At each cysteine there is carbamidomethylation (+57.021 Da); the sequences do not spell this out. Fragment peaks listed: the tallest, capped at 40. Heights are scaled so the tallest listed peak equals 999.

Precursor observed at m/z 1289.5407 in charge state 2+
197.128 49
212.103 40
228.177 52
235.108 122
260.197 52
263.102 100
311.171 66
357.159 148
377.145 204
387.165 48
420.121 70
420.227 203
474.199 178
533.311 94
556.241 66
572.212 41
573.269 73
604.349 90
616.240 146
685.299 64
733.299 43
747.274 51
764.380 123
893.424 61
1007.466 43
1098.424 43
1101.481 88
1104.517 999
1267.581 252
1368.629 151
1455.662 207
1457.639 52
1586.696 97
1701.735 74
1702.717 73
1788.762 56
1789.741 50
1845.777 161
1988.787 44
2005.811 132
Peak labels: {"y2 +LK": 260.197, "y3 +C": 420.227, "y4 +L": 533.311, "y5 +A": 604.349, "y6 +C": 764.380, "y7 +E": 893.424, "y8 +N": 1007.466, "y9 +P": 1104.517, "y10 +Y": 1267.581, "y11 +T": 1368.629, "y12 +S": 1455.662, "y13 +M": 1586.696, "y14 +D": 1701.735, "y15 +S": 1788.762, "y16 +G": 1845.777, "y17 +C": 2005.811, "b2 +DF": 263.102, "b3 +N": 377.145, "b4 +P": 474.199, "b5 +V": 573.269, "b6 +C": 733.299, "y17-NH3": 1988.787, "b5-NH3": 556.241, "a2": 235.108, "int(PV)": 197.128, "int(NP)": 212.103, "int(NPV)": 311.171, "int(PVC)": 357.159, "int(CGSD)": 420.121, "int(PNECA)": 572.212, "int(PVCGSD)": 616.240, "int(PNECAL)": 685.299}
Best candidate: DFNPVCGSDMSTYPNECALCLK (confidence 99%)
Molecular formula: C107H164N28O38S4 | Share of listed intensity explained: 90% | Measured neutral mass: 2577.067 Da | Residues the ladder does not order: D1-F2, L21-K22

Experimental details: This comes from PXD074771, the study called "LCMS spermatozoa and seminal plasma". The sample derives from Equus caballus. Experimental condition: material: spermatozoa (semen pellet). Proteins were proteolysed with trypsin. Instrument: Q Exactive HF (fragmentation by HCD).